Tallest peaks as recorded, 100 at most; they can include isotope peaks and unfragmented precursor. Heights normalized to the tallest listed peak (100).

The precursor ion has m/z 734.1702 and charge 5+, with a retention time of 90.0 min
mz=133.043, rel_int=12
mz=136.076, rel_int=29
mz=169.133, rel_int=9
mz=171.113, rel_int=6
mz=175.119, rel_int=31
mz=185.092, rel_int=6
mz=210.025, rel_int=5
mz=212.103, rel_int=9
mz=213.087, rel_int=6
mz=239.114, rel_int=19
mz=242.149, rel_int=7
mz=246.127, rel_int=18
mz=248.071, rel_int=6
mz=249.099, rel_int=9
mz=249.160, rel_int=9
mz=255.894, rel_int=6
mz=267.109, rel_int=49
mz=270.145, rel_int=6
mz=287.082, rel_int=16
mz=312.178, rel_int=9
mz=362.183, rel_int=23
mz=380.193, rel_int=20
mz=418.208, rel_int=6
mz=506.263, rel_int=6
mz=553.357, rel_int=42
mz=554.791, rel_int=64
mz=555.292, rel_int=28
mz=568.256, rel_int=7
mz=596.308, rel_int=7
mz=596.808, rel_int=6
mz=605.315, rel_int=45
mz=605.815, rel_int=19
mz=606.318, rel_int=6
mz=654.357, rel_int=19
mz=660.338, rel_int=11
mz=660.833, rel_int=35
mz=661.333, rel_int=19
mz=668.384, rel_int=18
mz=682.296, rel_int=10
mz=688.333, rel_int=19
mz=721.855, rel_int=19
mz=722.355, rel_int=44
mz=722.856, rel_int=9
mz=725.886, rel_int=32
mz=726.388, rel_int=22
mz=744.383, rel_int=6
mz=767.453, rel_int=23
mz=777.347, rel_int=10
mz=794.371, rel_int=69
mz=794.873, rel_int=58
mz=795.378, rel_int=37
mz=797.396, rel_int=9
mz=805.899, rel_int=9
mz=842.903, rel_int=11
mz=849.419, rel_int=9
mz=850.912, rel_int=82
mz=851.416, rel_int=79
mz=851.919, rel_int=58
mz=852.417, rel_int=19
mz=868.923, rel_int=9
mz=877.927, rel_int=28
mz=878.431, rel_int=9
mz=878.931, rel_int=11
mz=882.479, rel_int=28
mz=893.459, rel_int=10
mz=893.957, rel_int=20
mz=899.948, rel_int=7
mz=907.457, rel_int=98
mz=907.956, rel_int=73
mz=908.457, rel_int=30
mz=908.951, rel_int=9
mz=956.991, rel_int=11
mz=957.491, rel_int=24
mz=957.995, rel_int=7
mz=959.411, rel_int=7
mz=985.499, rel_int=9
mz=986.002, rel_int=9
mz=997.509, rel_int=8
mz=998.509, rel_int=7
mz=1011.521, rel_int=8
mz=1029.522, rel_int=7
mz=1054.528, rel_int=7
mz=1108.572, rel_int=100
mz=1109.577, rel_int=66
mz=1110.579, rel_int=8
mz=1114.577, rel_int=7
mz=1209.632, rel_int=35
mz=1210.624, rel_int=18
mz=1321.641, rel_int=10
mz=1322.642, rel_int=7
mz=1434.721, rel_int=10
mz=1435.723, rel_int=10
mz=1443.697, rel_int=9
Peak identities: 175.119 y1+ +R, 312.178 y2+ +H, 553.357 y4+ +KL, 668.384 y5+ +D, 767.453 y6+ +V, 882.479 y7+ +D, 1011.521 y8+ +E, 506.263 y8++, 1108.572 y9+ +P, 554.791 y9++, 1209.632 y10+ +T, 605.315 y10++, 725.886 y12++ +LQ, 805.899 y13++ +C(+57.02), 849.419 y14++ +S, 877.927 y15++ +G, 267.109 b2+ +HE, 380.193 b3+ +L, 568.256 b5+ +GM, 682.296 b6+ +N, 959.411 b8+ +YN, 688.333 b11++ +FIR, 794.371 b13++ +PD, 850.912 b14++ +L, 907.457 b15++ +I, 956.991 b16++ +V, 985.499 b17++ +G, 596.308 y10-H2O++, 660.338 y11-H2O++, 660.833 y11-NH3++, 797.396 y13-NH3++, 868.923 y15-H2O++, 249.099 b2-H2O+, 362.183 b3-H2O+, 239.114 a2+, 171.113 int LG, 185.092 int PD-CO, 213.087 int PD, 242.149 int LQ, 248.071 int SC(+57.02), 133.043 immonium C(cam), 136.076 immonium Y, 555.292 y9++ iso1, 596.808 y10-H2O++ iso1, 605.815 y10++ iso1, 606.318 y10++ iso2, 661.333 y11-NH3++ iso1, 726.388 y12++ iso1, 794.873 b13++ iso1, 795.378 b13++ iso2, 851.416 b14++ iso1, 851.919 b14++ iso2, 852.417 b14++ iso3, 878.431 y15++ iso1, 878.931 y15++ iso2, 907.956 b15++ iso1, 908.457 b15++ iso2, 908.951 b15++ iso3, 986.002 b17++ iso1, 1109.577 y9+ iso1, 1110.579 y9+ iso2
Hits:
#1 HELGMNYNFIRPDLIVGSC(+57.02)LQTPEDVDKLHR (prob. 99%)
Modified residues: carbamidomethylation on C19; Chemical formula: C160H252N46O49S2; Share of listed intensity explained: 82%; Bond coverage: 22 of 30; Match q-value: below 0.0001; Protein's organism: Cajanus cajan; Observed mass: 3665.815 Da; Order not fixed by the main ion series: H1-E2, G4-M5, Y7-N8, F9-R11, P12-D13, L20-Q21, K28-L29

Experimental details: Source species: Cajanus cajan. Recorded for this sample: material: leaf. The digesting enzyme was trypsin. Measurements were performed with Q Exactive HF as the instrument.